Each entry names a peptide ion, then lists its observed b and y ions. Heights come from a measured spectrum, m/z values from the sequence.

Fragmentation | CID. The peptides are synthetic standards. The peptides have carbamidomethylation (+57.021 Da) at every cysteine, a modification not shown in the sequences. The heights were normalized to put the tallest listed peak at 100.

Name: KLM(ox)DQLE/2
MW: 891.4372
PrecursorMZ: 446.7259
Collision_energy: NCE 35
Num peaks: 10
148.060 32 y1
242.186 3 b2
261.145 18 y2
316.657 2 b5(2+)
373.199 19 b6(2+)
389.222 31 b3
504.249 25 b4
632.307 29 b5
651.265 4 y5
745.391 100 b6

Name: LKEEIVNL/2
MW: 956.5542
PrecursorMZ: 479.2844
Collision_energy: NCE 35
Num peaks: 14
242.186 14 b2
246.145 56 y2
345.213 40 y3
356.716 3 b6(2+)
371.229 4 b3
413.737 20 b7(2+)
458.297 15 y4
500.271 21 b4
587.340 2 y5
613.356 54 b5
712.424 100 b6
716.383 19 y6
826.467 39 b7
844.477 5 y7

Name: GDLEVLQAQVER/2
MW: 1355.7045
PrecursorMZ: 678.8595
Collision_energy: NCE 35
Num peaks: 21
286.140 7 b3
304.162 22 y2
403.230 40 y3
415.182 14 b4
471.772 1 y8(2+)
514.251 54 b5
531.289 55 y4
536.293 35 y9(2+)
592.835 15 y10(2+)
602.326 93 y5
627.335 63 b6
650.349 3 y11(2+)
730.384 83 y6
755.393 52 b7
826.430 49 b8
843.468 100 y7
942.537 34 y8
954.489 30 b9
1053.557 30 b10
1071.579 11 y9
1182.600 22 b11

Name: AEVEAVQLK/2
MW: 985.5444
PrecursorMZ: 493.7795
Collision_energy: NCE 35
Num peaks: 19
147.113 2 y1
201.087 54 b2
244.166 15 y4(2+)
260.197 9 y2
279.684 2 y5(2+)
300.155 24 b3
344.205 2 y6(2+)
388.255 21 y3
393.740 58 y7(2+)
429.198 28 b4
458.261 11 y8(2+)
487.324 44 y4
500.235 4 b5
558.361 33 y5
599.304 14 b6
687.404 61 y6
727.362 9 b7
786.472 100 y7
840.446 13 b8

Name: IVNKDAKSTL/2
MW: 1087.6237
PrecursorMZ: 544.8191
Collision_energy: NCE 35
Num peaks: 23
213.160 20 b2
233.150 9 y2
317.674 2 y6(2+)
320.182 5 y3
327.203 9 b3
381.721 4 y7(2+)
385.232 3 b7(2+)
428.748 10 b8(2+)
438.743 100 y8(2+)
448.277 10 y4
455.298 6 b4
479.272 19 b9(2+)
488.277 72 y9(2+)
519.314 31 y5
570.325 24 b5
634.341 39 y6
641.362 18 b6
762.436 19 y7
769.457 34 b7
856.489 8 b8
876.479 71 y8
957.536 2 b9
975.547 5 y9